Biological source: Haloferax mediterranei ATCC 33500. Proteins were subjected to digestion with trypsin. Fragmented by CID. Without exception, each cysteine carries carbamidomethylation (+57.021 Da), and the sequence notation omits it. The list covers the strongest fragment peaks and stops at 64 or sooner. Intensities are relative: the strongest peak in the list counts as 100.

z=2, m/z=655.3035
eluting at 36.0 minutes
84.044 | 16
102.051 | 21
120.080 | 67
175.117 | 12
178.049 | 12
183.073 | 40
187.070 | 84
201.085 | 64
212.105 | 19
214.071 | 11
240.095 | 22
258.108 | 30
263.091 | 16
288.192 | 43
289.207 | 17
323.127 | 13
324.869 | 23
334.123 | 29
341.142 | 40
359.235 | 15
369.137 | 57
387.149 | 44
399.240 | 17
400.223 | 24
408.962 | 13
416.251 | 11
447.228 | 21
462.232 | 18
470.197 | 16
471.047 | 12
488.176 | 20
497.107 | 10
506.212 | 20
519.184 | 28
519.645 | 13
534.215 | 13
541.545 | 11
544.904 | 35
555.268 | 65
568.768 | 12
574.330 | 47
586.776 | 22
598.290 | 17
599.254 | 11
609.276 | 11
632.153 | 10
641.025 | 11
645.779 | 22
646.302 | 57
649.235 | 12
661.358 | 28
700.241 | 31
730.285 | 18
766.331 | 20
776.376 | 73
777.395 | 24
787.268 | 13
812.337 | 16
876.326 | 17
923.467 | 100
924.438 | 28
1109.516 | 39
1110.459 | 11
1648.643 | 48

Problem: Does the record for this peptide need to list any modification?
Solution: Nope.

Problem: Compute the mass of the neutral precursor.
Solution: Mass (neutral) 1308.592 Da, computed as (m/z − 1.00728) × 2.

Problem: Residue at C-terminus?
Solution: That is arginine (R).

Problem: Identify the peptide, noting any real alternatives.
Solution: EAGEFDSSAGAIR, probability 0.99

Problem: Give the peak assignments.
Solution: 923.467 -> y(9), 187.070 -> GE internal, 776.376 -> y(8), 120.080 -> Imm-F, 555.268 -> y(11)^2+, 201.085 -> b(2), 369.137 -> b(4)-H2O, 646.302 -> parent-H2O^2+, 574.330 -> y(6), 387.149 -> b(4), 183.073 -> b(2)-H2O, 1109.516 -> y(11), 258.108 -> b(3), 661.358 -> y(7), 240.095 -> b(3)-H2O, 462.232 -> y(9)^2+, 876.326 -> b(9)-H2O, 399.240 -> y(4)-NH3, 84.044 -> Imm-E-H2O, 359.235 -> y(3), 534.215 -> b(5), 175.117 -> y(1), 649.235 -> b(6), 416.251 -> y(4)

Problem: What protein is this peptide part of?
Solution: Superoxide dismutase (BM92_16000, A0A059TWT2), residues 52 to 64; the same sequence is also encoded elsewhere (other genes: 1).

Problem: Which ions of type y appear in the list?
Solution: y1, y3, y4, y6, y7, y8, y9 and y11.

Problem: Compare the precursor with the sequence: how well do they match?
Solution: Compared with the calculated m/z (655.3046), the error amounts to -1.6 ppm.